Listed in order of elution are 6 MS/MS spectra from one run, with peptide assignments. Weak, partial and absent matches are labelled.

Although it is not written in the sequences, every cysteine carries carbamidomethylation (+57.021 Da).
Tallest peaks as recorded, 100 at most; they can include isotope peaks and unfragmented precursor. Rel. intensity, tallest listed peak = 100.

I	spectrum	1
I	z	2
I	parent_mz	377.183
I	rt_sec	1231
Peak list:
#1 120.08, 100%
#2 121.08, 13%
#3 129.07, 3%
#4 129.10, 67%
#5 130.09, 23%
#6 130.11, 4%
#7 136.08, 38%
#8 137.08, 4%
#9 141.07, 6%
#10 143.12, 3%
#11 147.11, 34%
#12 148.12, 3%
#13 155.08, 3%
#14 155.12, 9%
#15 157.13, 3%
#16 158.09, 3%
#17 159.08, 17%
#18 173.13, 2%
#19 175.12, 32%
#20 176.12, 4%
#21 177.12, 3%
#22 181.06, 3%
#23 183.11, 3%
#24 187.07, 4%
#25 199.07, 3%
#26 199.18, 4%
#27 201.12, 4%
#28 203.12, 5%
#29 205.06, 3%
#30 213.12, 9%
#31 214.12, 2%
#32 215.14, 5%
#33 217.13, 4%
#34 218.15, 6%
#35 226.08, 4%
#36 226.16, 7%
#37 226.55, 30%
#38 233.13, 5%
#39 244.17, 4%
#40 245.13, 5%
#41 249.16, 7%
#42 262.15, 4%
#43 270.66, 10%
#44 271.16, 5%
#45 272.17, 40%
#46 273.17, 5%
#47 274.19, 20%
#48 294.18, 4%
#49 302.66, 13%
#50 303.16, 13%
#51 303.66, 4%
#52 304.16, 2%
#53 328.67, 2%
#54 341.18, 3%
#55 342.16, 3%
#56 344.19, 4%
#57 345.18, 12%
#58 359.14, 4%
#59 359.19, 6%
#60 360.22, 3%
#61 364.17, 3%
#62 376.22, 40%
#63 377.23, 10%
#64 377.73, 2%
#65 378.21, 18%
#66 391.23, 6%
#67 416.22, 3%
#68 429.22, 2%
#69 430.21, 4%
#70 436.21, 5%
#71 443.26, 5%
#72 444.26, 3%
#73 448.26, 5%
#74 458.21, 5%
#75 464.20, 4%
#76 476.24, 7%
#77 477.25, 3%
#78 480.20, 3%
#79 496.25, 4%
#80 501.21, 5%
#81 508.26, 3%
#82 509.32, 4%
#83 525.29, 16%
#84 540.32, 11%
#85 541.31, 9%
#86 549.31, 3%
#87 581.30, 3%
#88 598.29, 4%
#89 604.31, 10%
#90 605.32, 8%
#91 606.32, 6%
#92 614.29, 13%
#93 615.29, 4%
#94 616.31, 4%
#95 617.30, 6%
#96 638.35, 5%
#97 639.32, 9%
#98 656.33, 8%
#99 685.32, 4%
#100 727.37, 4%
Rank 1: M(ox)GTGPFK
Reliability: leaning
Matched peaks:
| m/z | ion |
|---|---|
| 147.11 | y1+ |
| 294.18 | y2+ |
| 391.23 | y3+ |
| 448.26 | y4+ |
| 549.31 | y5+ |
| 205.06 | b2+ |
| 129.10 | y1-H2O+ |
| 130.09 | y1-NH3+ |
| 141.07 | b2-CH4SO+ |
| 345.18 | precursor-CH4SO++ |
| 120.08 | immonium F |
| 121.08 | immonium F 13C |
| 130.11 | y1-H2O+ 13C |
| 148.12 | y1+ 13C |

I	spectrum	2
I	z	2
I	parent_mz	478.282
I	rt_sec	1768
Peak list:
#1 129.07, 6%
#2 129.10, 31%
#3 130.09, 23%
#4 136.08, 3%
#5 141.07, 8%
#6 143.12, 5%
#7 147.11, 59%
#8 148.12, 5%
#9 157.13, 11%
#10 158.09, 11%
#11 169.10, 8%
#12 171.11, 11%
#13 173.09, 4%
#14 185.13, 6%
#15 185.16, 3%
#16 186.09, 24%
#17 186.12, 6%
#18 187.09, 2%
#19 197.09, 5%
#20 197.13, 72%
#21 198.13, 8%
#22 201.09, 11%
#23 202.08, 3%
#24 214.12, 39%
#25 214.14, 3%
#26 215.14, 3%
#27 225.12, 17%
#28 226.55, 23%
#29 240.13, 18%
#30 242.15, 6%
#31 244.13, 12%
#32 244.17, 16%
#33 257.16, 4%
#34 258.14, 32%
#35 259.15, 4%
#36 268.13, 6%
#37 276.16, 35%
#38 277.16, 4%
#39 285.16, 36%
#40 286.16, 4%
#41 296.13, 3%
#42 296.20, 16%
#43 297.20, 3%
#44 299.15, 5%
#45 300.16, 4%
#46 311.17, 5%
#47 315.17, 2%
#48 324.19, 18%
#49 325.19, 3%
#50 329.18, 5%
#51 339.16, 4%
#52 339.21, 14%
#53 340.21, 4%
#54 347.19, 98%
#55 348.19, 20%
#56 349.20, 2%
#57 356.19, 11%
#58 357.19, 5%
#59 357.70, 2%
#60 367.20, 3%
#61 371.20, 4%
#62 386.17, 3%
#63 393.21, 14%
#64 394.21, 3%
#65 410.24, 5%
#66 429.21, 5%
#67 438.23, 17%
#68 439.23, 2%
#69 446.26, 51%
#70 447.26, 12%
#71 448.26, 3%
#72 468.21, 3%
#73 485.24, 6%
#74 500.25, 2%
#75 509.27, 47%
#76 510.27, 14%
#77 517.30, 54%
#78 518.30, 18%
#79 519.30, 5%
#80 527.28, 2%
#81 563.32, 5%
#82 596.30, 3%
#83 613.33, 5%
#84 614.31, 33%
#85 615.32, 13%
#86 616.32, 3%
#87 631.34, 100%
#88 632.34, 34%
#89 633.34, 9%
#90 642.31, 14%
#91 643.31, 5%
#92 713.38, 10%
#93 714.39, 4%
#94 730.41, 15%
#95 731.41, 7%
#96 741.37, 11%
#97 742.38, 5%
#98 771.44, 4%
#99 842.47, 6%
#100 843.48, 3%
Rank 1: IANSNLVPK
Reliability: fairly confident
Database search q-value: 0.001
Taxon: Fervidobacterium pennivorans
Matched peaks:
| m/z | ion |
|---|---|
| 147.11 | y1+ |
| 244.17 | y2+ |
| 771.44 | y7+ |
| 842.47 | y8+ |
| 185.13 | b2+ |
| 500.25 | b5+ |
| 613.33 | b6+ |
| 129.10 | y1-H2O+ |
| 130.09 | y1-NH3+ |
| 596.30 | b6-NH3+ |
| 157.13 | a2+ |
| 148.12 | y1+ 13C |

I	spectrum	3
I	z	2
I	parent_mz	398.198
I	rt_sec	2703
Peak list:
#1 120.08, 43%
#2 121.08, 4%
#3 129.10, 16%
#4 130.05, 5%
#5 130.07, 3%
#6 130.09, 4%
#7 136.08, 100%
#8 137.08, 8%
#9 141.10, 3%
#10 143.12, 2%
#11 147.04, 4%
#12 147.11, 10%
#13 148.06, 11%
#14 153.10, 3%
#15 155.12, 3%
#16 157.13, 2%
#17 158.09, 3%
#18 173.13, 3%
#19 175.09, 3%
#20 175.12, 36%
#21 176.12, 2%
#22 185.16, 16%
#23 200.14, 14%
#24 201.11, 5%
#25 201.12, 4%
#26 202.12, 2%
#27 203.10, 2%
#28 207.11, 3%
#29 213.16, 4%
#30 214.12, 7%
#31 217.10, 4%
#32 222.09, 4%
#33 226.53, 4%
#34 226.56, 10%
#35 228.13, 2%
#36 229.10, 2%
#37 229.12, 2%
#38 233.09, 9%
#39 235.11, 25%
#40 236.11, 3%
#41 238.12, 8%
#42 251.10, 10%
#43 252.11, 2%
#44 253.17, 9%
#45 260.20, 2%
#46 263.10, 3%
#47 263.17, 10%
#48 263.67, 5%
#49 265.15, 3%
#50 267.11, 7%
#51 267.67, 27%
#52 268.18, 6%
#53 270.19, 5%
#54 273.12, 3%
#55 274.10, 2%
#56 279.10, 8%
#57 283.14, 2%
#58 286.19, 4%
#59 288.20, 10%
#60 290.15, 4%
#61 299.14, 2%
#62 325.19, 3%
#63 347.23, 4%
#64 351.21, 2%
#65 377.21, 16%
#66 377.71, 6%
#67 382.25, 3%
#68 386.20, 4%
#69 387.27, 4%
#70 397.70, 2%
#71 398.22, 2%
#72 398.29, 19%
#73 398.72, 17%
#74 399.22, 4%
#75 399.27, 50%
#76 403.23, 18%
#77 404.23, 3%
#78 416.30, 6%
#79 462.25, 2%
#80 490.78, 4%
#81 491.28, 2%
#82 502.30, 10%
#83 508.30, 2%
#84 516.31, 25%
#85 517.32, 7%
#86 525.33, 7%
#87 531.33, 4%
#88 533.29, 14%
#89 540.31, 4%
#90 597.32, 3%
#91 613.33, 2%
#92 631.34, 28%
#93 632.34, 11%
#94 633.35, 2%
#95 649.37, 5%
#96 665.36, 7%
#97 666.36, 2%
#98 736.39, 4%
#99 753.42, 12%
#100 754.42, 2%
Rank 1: DFADSLK
Reliability: leaning
Matched peaks:
| m/z | ion |
|---|---|
| 147.11 | y1+ |
| 260.20 | y2+ |
| 347.23 | y3+ |
| 462.25 | y4+ |
| 533.29 | y5+ |
| 263.10 | b2+ |
| 129.10 | y1-H2O+ |
| 130.09 | y1-NH3+ |
| 235.11 | a2+ |
| 120.08 | immonium F |
| 121.08 | immonium F 13C |
| 236.11 | a2+ 13C |

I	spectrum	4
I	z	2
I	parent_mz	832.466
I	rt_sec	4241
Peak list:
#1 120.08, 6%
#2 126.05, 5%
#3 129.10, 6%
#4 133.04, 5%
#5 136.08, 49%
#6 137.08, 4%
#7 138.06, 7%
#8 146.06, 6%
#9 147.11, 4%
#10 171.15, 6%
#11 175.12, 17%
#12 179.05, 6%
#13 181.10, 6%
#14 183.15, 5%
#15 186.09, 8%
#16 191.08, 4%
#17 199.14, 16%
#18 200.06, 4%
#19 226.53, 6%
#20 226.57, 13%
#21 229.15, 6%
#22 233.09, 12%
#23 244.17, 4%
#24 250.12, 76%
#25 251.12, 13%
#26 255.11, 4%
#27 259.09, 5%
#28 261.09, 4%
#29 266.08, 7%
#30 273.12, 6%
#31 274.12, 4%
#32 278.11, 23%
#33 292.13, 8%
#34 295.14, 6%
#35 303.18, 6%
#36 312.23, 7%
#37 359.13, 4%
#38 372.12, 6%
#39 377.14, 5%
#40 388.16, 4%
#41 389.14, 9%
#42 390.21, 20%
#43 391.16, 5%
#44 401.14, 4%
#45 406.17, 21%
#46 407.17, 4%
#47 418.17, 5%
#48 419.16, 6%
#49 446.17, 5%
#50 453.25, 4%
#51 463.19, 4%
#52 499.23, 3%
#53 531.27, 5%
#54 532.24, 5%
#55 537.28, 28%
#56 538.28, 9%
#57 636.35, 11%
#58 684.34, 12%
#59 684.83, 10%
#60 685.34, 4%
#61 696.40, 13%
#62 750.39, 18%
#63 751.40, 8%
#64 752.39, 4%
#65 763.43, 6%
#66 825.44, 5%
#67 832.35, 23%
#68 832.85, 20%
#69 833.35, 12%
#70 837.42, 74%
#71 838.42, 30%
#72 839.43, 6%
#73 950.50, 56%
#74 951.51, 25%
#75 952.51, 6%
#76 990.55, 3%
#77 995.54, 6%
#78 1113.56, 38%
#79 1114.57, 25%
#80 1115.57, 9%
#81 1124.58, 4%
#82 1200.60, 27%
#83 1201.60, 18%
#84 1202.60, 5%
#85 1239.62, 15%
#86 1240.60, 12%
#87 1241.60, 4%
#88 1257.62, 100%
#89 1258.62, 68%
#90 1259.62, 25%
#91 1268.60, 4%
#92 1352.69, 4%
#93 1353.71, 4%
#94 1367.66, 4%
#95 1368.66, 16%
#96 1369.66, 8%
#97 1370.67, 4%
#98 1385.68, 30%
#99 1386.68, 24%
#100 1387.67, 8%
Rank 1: VVIIDEGIEPGGQLPK
Reliability: fairly confident
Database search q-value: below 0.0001
Taxon: Fervidobacterium pennivorans
Matched peaks:
| m/z | ion |
|---|---|
| 147.11 | y1+ |
| 244.17 | y2+ |
| 696.40 | y7+ |
| 825.44 | y8+ |
| 995.54 | y10+ |
| 1124.58 | y11+ |
| 1239.62 | y12+ |
| 1352.69 | y13+ |
| 199.14 | b2+ |
| 312.23 | b3+ |
| 129.10 | y1-H2O+ |
| 950.50 | b9-H2O+ |
| 171.15 | a2+ |
| 951.51 | b9-H2O+ 13C |
| 952.51 | b9-H2O+ 13C2 |

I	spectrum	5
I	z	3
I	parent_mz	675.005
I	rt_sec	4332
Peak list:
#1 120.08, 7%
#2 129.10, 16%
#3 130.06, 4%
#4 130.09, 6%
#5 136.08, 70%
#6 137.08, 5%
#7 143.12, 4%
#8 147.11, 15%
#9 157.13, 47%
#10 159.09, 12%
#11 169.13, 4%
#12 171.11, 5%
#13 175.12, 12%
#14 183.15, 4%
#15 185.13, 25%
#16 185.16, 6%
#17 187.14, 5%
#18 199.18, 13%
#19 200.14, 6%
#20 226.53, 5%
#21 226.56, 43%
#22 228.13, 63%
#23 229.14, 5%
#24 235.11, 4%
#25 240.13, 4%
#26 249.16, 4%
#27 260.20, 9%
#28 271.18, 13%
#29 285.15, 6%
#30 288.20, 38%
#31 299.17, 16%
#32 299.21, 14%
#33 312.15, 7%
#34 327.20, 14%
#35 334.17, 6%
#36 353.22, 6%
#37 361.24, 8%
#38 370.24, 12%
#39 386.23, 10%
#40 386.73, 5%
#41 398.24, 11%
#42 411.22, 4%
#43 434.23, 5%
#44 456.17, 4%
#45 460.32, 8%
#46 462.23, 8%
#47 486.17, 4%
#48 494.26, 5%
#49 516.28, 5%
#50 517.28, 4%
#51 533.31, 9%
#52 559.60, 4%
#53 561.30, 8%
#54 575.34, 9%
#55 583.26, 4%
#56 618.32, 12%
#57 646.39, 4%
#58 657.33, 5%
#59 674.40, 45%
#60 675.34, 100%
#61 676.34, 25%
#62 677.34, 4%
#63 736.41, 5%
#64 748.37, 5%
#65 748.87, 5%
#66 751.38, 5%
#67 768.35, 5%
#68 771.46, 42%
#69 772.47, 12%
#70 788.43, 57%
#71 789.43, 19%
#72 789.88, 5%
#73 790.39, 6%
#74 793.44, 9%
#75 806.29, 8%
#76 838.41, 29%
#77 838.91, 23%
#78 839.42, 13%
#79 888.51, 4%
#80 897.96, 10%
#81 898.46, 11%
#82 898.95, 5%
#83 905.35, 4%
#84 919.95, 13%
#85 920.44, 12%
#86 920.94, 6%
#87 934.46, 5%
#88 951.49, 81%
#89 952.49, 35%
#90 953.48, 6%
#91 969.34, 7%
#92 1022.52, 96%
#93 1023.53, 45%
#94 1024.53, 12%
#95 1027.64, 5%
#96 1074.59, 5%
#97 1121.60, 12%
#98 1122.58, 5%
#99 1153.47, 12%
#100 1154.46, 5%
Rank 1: AIYPENDAQEVPVDVTLK, carrying a sodium ion in place of a proton (+21.982 Da) at an undetermined site
Reliability: fairly confident
Taxon: Fervidobacterium pennivorans
Matched peaks:
| m/z | ion |
|---|---|
| 147.11 | y1+ |
| 260.20 | y2+ |
| 361.24 | y3+ |
| 460.32 | y4+ |
| 575.34 | y5+ |
| 771.46 | y7+ |
| 386.23 | y7++ |
| 789.88 | y14++ |
| 838.41 | y15++ |
| 919.95 | y16++ |
| 185.13 | b2+ |
| 1153.47 | b10+ |
| 129.10 | y1-H2O+ |
| 130.09 | y1-NH3+ |
| 157.13 | a2+ |
| 312.15 | int(PVD) |
| 411.22 | int(VPVD) |
| 136.08 | immonium Y |
| 137.08 | immonium Y 13C |
| 772.47 | y7+ 13C |
| 838.91 | y15++ 13C |
| 839.42 | y15++ 13C2 |

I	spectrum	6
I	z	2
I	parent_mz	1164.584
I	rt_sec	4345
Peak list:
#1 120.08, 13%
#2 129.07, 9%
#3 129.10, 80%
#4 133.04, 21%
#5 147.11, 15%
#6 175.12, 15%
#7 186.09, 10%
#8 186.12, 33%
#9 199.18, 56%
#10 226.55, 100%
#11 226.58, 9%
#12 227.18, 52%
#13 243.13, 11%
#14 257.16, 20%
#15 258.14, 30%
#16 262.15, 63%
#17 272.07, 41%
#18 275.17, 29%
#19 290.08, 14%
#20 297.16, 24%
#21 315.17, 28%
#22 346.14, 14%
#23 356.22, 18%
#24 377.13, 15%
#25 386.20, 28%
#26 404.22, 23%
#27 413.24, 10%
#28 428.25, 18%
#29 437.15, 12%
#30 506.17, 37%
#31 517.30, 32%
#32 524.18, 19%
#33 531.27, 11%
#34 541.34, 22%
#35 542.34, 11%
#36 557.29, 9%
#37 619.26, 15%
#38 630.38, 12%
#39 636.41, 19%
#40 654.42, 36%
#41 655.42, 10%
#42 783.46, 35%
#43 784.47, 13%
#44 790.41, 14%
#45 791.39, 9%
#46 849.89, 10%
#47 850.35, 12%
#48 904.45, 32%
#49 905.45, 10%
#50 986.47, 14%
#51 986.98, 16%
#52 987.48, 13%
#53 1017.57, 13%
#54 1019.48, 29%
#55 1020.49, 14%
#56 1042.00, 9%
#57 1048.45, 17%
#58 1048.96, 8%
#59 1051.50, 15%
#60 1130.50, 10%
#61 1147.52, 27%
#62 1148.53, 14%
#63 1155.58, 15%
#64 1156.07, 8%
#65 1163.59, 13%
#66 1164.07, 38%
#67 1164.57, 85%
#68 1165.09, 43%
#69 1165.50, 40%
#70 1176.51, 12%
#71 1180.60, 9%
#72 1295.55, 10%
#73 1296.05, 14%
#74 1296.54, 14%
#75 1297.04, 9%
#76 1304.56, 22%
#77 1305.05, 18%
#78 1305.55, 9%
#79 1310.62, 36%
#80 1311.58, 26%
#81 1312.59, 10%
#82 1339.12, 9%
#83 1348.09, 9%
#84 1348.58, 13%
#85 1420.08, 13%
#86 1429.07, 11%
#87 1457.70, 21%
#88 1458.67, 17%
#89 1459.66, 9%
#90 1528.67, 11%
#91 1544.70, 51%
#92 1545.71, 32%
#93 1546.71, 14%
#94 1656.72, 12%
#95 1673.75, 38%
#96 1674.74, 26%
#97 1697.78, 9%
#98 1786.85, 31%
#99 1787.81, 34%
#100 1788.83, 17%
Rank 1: IIEGKLESFYQDNCLLEQK picked at isotope +1
Reliability: confident
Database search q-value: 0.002
Taxon: Fervidobacterium pennivorans
Matched peaks:
| m/z | ion |
|---|---|
| 147.11 | y1+ |
| 275.17 | y2+ |
| 404.22 | y3+ |
| 517.30 | y4+ |
| 630.38 | y5+ |
| 790.41 | y6+ |
| 904.45 | y7+ |
| 1019.48 | y8+ |
| 1147.52 | y9+ |
| 1310.62 | y10+ |
| 1457.70 | y11+ |
| 1544.70 | y12+ |
| 1673.75 | y13+ |
| 1786.85 | y14+ |
| 986.47 | y16++ |
| 227.18 | b2+ |
| 356.22 | b3+ |
| 413.24 | b4+ |
| 541.34 | b5+ |
| 654.42 | b6+ |
| 783.46 | b7+ |
| 1017.57 | b9+ |
| 1697.78 | b14+ |
| 129.10 | y1-H2O+ |
| 257.16 | y2-H2O+ |
| 258.14 | y2-NH3+ |
| 386.20 | y3-H2O+ |
| 1130.50 | y9-NH3+ |
| 1656.72 | y13-NH3+ |
| 1042.00 | y17-H2O++ |
| 636.41 | b6-H2O+ |
| 199.18 | a2+ |
| 1155.58 | precursor-NH3++ |
| 186.12 | int(GK) |
| 243.13 | int(IE) |
| 297.16 | int(EGK-H2O) |
| 315.17 | int(EGK) |
| 428.25 | int(IEGK) |
| 120.08 | immonium F |
| 133.04 | immonium C(cam) |
| 542.34 | b5+ 13C |
| 655.42 | b6+ 13C |
| 784.47 | b7+ 13C |
| 905.45 | y7+ 13C |
| 1020.49 | y8+ 13C |
| 1148.53 | y9+ 13C |
| 1156.07 | precursor-NH3++ 13C |
| 1545.71 | y12+ 13C |
| 1546.71 | y12+ 13C2 |

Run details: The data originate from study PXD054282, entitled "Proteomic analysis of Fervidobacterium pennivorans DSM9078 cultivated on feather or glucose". Taxonomy: Fervidobacterium pennivorans DSM 9078. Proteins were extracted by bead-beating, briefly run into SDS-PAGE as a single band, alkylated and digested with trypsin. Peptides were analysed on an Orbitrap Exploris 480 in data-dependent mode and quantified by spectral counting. Recorded for this sample: strain: DSM 9078; genome: CP003260. Peptides were produced with trypsin as the protease. Note that the instrument was Orbitrap Exploris 480.